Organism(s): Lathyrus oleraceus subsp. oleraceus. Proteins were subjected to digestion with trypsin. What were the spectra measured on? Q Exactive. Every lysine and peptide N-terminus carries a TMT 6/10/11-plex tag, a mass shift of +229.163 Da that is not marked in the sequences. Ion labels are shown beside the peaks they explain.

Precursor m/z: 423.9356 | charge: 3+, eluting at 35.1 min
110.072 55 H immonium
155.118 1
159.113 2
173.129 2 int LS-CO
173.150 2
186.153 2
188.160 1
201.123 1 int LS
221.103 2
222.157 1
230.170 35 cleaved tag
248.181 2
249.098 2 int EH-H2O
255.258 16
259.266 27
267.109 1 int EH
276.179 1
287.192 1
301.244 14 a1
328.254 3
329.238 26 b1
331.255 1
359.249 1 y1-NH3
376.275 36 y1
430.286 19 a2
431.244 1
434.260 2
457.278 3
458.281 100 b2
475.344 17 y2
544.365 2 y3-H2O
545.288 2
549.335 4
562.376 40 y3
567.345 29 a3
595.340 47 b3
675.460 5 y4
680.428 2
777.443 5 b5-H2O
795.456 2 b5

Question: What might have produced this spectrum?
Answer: VEHLSVK 99%

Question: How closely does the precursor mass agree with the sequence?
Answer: theoretical_mz=423.9359; error=-0.7 ppm.